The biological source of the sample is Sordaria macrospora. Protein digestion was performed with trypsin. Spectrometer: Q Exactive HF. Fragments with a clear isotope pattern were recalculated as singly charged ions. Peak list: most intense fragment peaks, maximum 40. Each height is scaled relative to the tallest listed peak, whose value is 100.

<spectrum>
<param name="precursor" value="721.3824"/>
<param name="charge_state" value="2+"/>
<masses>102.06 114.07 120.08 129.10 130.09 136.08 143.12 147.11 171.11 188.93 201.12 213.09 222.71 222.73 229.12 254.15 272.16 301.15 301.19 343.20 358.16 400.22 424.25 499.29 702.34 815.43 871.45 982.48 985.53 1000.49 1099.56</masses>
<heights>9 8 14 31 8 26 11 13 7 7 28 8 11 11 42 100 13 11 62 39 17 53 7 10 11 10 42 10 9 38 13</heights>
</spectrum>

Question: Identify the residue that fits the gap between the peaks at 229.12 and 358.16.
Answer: Observed 129.04, residue mass 129.04, matched to glutamate (E).

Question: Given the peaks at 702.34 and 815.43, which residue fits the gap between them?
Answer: The residue mass of leucine or isoleucine (L/I) is 113.08, which matches the gap of 113.09.

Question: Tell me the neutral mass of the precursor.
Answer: 1440.750 Da, which is the difference m/z − 1.00728 multiplied by 2.

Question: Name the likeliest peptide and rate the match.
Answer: IDEVGLIDGSAAPGK
Estimated confidence: near certain, 99%

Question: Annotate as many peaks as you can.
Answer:
147.11,y(1)
301.19,y(3)
702.34,y(8)
815.43,y(9)
985.53,y(11)
229.12,b(2)
358.16,b(3)
129.10,y(1)-18
130.09,y(1)-17
201.12,a(2)
102.06,imm E

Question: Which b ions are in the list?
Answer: b2 and b3.

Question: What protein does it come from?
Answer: lytic cellulose monooxygenase (C4-dehydrogenating) (SMACR_06994, A0A8S8ZT31), residues 136 to 150.